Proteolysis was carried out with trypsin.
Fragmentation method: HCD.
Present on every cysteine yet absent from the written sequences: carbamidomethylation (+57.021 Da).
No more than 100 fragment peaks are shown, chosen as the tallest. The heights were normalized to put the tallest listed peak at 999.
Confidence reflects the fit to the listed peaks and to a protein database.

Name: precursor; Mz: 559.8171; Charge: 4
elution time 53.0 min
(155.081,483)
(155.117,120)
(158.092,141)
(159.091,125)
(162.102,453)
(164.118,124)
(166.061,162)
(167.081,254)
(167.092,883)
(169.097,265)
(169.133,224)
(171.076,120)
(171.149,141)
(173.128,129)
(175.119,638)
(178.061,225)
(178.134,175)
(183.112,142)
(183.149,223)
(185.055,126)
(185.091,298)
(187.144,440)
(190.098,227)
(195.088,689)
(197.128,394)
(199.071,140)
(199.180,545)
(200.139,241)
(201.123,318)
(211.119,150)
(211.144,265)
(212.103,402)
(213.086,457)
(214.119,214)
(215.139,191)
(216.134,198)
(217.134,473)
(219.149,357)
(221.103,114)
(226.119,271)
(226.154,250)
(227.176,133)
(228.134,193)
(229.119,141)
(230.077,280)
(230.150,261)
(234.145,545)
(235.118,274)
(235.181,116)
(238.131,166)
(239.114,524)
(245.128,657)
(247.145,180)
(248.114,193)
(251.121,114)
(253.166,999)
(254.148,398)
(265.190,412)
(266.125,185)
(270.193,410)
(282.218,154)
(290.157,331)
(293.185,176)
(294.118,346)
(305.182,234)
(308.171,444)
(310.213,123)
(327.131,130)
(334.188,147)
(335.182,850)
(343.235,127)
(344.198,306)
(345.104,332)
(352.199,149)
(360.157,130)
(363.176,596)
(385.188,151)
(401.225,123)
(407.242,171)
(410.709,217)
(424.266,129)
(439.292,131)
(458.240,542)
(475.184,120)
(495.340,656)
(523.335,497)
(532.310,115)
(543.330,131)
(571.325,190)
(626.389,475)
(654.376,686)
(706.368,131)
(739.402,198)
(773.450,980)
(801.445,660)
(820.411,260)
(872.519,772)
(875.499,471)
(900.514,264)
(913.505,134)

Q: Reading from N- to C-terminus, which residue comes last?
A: That is lysine (K).

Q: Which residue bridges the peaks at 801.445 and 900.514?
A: Here the gap is 99.069, a match for valine (V) with its residue mass of 99.068.

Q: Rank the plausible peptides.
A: LRPGVMFVVPAGHPFVNIASK
Conf.: very strong, 99%

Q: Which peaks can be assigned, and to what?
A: b3-H2O++ 175.119, y4-NH3++ 201.123, y2-H2O 216.134, internal PAG 226.119, y2 234.145, b2-NH3 253.166, internal PGV 254.148, internal AGH 266.125, b2 270.193, y3 305.182, internal PFV 344.198, internal PAGH 363.176, internal PGVM 385.188, b7++ 401.225, b4-NH3 407.242, b4 424.266, internal PFVN 458.240, a5 495.340, b5 523.335, y5 532.310, internal PFVNI 571.325, b6 654.376, a7 773.450, b7 801.445, a8 872.519, y8 875.499, b8 900.514

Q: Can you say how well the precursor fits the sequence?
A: m/z (calc) = 559.8160; error = +1.9 ppm.

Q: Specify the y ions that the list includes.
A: y2, y3, y5 and y8.

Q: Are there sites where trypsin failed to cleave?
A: Count: 0.

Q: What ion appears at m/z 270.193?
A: The m/z 270.193 peak is b2, meaning the first 2 residues (LR), charge 1+.